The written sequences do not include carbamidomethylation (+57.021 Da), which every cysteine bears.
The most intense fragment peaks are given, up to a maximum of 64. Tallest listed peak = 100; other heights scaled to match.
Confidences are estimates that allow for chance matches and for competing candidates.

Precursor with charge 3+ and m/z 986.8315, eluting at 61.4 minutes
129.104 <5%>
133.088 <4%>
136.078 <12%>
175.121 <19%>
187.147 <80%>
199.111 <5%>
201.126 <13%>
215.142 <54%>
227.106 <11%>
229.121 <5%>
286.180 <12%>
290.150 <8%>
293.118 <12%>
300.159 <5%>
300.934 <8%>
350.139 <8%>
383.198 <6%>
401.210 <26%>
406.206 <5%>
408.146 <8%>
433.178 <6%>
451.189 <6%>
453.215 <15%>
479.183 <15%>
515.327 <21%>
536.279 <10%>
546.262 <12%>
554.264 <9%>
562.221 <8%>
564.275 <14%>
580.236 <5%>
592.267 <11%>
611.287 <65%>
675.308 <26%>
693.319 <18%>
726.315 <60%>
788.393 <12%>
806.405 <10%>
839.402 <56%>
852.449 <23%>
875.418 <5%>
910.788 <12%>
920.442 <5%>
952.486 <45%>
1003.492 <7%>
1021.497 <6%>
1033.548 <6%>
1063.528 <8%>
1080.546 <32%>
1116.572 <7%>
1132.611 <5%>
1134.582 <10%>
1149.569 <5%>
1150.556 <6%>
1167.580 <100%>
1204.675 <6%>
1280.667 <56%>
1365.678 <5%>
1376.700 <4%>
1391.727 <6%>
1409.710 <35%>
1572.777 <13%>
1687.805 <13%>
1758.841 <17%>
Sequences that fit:
#1 EVPELDDELAKDIDNEVETLAELTEK via the M+1 peak | 0.25
#2 EVPELDDELAKDIDN[Deamidated]EVETLAELTEK | 0.25
Precursor neutral mass: 2957.473 Da (M+1 peak)
What each peak is, assuming the first:
201.126: a2
229.121: b2
1033.548: y9
1080.546: y19^2
1132.611: y10

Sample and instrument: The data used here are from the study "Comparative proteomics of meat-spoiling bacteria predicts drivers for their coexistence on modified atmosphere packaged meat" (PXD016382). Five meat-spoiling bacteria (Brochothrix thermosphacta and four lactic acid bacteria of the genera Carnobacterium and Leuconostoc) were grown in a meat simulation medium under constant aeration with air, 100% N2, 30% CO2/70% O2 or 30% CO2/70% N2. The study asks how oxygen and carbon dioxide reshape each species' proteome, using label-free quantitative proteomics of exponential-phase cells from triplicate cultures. Sample conditions: material: bacterial cells; medium: meat simulation medium; time: exponential growth phase. Digestion of the proteins employed trypsin. Instrument = Q Exactive HF-X; fragmentation = HCD.